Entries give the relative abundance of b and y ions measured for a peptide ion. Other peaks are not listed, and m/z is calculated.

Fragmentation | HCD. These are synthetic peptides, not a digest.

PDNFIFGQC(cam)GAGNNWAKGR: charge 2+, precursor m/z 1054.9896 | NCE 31
(175.119,96)(y1) (213.087,99)(b2) (232.140,209)(y2) (327.130,313)(b3) (360.235,64)(y3) (431.272,106)(y4) (474.198,503)(b4) (587.282,173)(b5) (734.351,69)(b6) (761.852,161)(y14 2+)
(891.928,102)(y16 2+) (902.459,156)(y8) (948.950,170)(y17 2+) (1030.518,198)(y10) (1190.548,384)(y11) (1318.607,147)(y12) (1375.628,672)(y13) (1522.697,999)(y14) (1635.781,189)(y15)

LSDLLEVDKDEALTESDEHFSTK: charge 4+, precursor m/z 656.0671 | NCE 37
(147.113,177)(y1) (201.123,879)(b2) (207.111,10)(y5 3+) (248.160,140)(y2) (310.164,51)(y5 2+) (316.150,999)(b3) (335.193,311)(y3) (374.685,39)(y6 2+) (429.234,175)(b4) (432.198,31)(y7 2+)
(475.714,145)(y8 2+) (482.261,331)(y4) (540.236,53)(y9 2+) (542.318,18)(b5) (579.604,10)(y15 3+) (590.759,110)(y10 2+) (619.320,268)(y5) (629.314,9)(b11 2+) (647.302,35)(y11 2+) (748.362,176)(y6)
(804.855,14)(y14 2+) (863.389,117)(y7) (868.902,28)(y15 2+) (926.416,44)(y16 2+) (950.421,388)(y8) (975.950,27)(y17 2+) (1040.471,33)(y18 2+) (1079.464,245)(y9) (1097.013,30)(y19 2+) (1180.512,354)(y10)
(1293.596,76)(y11) (1328.658,24)(b12) (1364.633,48)(y12) (1493.675,29)(y13) (1608.702,31)(y14)

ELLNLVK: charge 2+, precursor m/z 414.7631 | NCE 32
(147.113,735)(y1) (243.134,102)(b2) (246.181,712)(y2) (293.700,52)(y5 2+) (350.242,13)(y6 2+) (356.218,5)(b3) (359.265,438)(y3) (470.261,5)(b4) (473.308,989)(y4) (583.345,5)(b5)
(586.392,999)(y5) (699.476,60)(y6)